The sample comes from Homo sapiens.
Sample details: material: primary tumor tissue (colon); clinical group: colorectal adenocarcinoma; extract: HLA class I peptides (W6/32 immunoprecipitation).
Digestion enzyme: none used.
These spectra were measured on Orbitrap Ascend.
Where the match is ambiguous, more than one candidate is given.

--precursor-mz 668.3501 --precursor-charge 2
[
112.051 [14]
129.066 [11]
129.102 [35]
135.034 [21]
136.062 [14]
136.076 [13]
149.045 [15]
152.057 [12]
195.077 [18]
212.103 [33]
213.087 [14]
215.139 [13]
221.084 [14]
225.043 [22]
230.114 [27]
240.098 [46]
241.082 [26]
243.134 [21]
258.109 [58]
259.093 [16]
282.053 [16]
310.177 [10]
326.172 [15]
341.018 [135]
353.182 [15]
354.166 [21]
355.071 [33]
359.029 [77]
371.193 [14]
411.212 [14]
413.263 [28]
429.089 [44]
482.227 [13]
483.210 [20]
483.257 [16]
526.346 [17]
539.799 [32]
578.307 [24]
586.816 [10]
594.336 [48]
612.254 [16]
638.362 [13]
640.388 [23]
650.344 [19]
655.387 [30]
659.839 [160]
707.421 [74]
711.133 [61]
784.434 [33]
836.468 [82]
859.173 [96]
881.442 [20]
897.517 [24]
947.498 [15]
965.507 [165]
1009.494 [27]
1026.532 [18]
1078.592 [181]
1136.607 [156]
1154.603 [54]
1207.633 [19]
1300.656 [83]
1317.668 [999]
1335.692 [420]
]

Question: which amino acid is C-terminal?
Tyrosine, written Y.

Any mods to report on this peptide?
No, nothing to report.

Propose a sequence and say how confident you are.
QEIEEIRQKY [confident]

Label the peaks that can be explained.
136.076 -> Imm-Y, 230.114 -> a2, 240.098 -> b2-H2O, 241.082 -> b2-NH3, 258.109 -> b2, 310.177 -> y2, 353.182 -> b3-H2O, 354.166 -> b3-NH3, 371.193 -> b3, 413.263 -> internal RQK, 482.227 -> b4-H2O, 483.210 -> b4-NH3, 483.257 -> y7 2+, 526.346 -> internal IRQK, 539.799 -> y8 2+, 594.336 -> y4, 612.254 -> b5-NH3, 659.839 -> precursor-NH3 2+, 707.421 -> y5, 836.468 -> y6, 881.442 -> b7-NH3, 947.498 -> y7-H2O, 965.507 -> y7, 1009.494 -> b8-NH3, 1026.532 -> b8, 1078.592 -> y8, 1136.607 -> b9-H2O, 1207.633 -> y9, 1335.692 -> precursor